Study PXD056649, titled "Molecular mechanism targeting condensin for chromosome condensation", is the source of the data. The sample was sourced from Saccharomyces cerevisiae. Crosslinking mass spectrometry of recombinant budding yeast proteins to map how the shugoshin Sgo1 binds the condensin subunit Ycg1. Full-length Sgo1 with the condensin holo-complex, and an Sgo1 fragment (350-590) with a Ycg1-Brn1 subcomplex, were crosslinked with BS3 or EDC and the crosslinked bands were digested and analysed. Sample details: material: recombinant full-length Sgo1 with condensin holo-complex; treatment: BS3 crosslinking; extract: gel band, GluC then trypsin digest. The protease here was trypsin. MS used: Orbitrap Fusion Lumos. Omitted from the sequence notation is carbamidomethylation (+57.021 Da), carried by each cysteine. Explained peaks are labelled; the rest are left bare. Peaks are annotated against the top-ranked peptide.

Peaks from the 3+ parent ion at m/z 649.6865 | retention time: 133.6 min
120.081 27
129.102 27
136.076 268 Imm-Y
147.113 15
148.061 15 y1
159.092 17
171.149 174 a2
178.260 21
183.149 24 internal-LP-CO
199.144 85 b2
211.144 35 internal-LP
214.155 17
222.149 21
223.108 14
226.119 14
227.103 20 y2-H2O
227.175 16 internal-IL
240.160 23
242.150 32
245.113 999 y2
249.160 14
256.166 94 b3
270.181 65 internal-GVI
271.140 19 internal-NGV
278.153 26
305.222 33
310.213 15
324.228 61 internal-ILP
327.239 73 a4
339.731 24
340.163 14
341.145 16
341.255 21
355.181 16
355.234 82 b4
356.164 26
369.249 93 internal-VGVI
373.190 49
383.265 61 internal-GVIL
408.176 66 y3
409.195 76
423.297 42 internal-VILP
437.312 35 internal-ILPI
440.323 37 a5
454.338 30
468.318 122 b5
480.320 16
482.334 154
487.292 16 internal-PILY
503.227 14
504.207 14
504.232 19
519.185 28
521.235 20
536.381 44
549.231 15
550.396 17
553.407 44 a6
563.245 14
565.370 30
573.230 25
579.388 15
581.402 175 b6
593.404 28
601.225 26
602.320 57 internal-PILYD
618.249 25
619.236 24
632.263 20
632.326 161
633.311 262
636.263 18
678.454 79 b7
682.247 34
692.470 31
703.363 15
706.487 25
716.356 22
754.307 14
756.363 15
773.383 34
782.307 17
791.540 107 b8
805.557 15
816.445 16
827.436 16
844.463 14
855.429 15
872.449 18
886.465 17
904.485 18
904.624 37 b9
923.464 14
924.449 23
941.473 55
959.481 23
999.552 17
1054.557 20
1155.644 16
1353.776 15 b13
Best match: VVGVILPILYDNGVSYPE (confident)
PTMs: none
Elemental formula: C92H143N19O27
Theoretical neutral mass: 1946.0401 Da
Error: -1.2 ppm
Bonds covered: 12 of 17
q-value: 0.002
Protein match: RNA-binding protein RMD9-like, mitochondrial (YBR238C, P38330)
Species: Saccharomyces cerevisiae
Observed mass: 1946.038 Da
Termini: one end was not made by the enzyme
Residues the ladder does not order: Y10-G13, V14-S15